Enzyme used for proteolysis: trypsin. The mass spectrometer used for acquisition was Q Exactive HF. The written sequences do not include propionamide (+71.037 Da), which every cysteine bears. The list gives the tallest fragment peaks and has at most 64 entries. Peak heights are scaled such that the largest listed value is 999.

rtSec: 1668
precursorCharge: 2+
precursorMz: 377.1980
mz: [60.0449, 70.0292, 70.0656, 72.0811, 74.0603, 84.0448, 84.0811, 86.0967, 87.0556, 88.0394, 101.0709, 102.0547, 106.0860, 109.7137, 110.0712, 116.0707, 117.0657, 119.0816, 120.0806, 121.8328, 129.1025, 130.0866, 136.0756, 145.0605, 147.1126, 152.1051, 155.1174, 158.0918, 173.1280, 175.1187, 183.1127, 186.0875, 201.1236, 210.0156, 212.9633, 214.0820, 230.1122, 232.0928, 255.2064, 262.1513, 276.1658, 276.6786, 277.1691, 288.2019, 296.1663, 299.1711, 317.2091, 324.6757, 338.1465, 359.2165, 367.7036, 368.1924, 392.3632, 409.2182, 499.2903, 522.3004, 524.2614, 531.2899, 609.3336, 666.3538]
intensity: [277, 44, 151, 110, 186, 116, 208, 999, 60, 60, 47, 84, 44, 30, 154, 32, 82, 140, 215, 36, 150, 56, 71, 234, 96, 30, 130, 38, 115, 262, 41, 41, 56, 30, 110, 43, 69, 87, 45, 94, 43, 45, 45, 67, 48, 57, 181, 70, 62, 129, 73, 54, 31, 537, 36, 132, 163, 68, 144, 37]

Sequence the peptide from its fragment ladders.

The precursor ion at m/z 377.1980 carries charge 2+, so its neutral mass is 752.381 Da.

y ladder, starting at 19.018 for water plus a proton, read from the C-terminus:
y1 175.1187: +156.1009 = R
y2 262.1513: +87.0326 = S
y3 409.2182: +147.0669 = F
y4 522.3004: +113.0822 = L/I
y5 609.3336: +87.0332 = S
y6 666.3538: +57.0202 = G
From the final y ion to the whole peptide (MH+): 87.03 = S

b fragments, read from the N-terminus, starting with one proton (1.007):
b2 145.0605: +144.0532 = a gap consistent with G + S
b3 232.0928: +87.0323 = S

The matched sequence, SGSIFSR, has a theoretical mass of 752.382 Da. Note that the steps do not separate L from I.

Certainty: 99%
Marked peaks:
mz,ion
60.0449,a1
86.0967,L/I immonium
117.0657,a2
120.0806,F immonium
145.0605,b2
158.0918,y1-NH3
173.1280,internal SI-CO
175.1187,y1
183.1127,internal SI-H2O
201.1236,internal SI
214.0820,b3-H2O
232.0928,b3
262.1513,y2
296.1663,y5-H2O++
324.6757,y6-H2O++
368.1924,p-H2O++
409.2182,y3
522.3004,y4
609.3336,y5
666.3538,y6